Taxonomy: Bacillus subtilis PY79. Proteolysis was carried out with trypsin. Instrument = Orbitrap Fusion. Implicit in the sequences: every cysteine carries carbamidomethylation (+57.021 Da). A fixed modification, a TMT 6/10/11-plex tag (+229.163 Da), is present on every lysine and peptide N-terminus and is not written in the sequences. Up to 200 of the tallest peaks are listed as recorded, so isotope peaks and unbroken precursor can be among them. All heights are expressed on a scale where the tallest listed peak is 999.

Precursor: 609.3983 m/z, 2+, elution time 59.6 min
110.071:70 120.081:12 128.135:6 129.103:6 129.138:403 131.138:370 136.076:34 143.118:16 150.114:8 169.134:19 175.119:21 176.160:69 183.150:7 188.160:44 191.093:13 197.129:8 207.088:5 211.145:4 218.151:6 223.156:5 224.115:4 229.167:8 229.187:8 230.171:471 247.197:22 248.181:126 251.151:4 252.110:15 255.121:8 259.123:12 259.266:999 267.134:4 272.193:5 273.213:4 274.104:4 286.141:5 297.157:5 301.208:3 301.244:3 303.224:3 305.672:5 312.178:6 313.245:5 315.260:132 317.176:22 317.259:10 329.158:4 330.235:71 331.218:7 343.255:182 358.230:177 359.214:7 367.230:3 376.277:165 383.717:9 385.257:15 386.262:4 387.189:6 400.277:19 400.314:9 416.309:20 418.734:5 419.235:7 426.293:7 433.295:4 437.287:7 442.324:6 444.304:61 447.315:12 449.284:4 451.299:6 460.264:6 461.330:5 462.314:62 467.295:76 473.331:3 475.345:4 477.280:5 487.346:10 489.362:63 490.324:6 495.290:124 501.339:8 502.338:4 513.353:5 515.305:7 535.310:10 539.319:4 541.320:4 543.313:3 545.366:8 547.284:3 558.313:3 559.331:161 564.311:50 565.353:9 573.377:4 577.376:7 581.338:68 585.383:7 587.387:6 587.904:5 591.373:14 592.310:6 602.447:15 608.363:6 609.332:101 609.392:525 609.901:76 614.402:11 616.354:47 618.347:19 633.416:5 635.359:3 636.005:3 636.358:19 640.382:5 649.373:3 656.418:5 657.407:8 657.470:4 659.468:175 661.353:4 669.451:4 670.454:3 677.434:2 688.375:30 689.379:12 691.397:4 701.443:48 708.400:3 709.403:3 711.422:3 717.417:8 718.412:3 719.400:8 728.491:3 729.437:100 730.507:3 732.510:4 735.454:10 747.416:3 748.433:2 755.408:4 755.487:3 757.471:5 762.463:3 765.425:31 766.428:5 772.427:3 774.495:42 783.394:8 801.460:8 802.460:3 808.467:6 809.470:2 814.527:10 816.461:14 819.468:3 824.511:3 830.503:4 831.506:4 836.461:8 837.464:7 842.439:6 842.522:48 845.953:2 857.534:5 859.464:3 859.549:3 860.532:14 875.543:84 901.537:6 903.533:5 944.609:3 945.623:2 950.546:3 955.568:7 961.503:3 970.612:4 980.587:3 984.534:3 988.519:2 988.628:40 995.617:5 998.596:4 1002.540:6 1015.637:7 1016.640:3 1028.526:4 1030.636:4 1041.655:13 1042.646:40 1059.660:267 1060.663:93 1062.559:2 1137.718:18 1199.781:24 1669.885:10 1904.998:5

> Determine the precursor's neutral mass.
1216.782 Da, obtained as 2 × (m/z − 1.00728).

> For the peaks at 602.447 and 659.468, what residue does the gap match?
The distance between the peaks is 57.021, which fits the residue mass of glycine (G), 57.021.

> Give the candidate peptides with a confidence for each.
LTDGLIK 0.99

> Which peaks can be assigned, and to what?
376.277 -> y1, 489.362 -> y2, 602.447 -> y3, 659.468 -> y4, 330.235 -> y4++, 774.495 -> y5, 875.543 -> y6, 343.255 -> b1, 444.304 -> b2, 559.331 -> b3, 616.354 -> b4, 729.437 -> b5, 842.522 -> b6, 757.471 -> y5-NH3, 857.534 -> y6-H2O, 426.293 -> b2-H2O, 541.320 -> b3-H2O, 711.422 -> b5-H2O, 824.511 -> b6-H2O, 315.260 -> a1, 416.309 -> a2, 701.443 -> a5, 814.527 -> a6, 274.104 -> int(TDG), 286.141 -> int(DGL), 387.189 -> int(TDGL), 230.171 -> cleaved tag, 128.135 -> reporter ion, 129.138 -> reporter ion, 131.138 -> reporter ion